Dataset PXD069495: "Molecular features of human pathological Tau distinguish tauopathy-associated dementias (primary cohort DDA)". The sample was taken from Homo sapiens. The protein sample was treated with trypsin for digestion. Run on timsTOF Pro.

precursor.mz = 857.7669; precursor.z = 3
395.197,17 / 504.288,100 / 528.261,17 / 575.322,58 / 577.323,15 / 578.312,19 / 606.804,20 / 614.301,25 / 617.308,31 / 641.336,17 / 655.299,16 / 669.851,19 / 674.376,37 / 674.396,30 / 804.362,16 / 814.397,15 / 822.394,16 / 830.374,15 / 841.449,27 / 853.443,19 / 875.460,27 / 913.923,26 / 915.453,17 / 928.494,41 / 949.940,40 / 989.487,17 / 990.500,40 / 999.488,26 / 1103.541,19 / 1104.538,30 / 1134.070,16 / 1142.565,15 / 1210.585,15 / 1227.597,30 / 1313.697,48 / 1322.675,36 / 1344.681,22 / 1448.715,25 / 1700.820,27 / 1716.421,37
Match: YVQHISLSPDSIQNDEAVAPLM(+15.99)K
How sure: confident
Alternative assignments: -
Mods: oxidation on M22
Chemical formula: C112H179N29O38S
Share of listed intensity explained: 47%
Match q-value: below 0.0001
Protein: BAI1-associated protein 3 (BAIAP3, O94812)
Location: 874-896
Residues whose order the peaks leave open: Y1-H4, S6-L7, P9-S11, I12-Q13, D15-E16, P20-K23
Fragment annotation: y4 = 504.288 | b4 = 528.261 | y5 = 575.322 | b11^2 = 614.301 | b5 = 641.336 | int PDSIQN = 655.299 | y6 = 674.396 | y15^2 = 822.394 | b7 = 841.449 | b16^2 = 913.923 | b8 = 928.494 | y9 = 989.487 | y10 = 1103.541 | b11-NH3 = 1210.585 | b11 = 1227.597 | b12-H2O = 1322.675 | y12 = 1344.681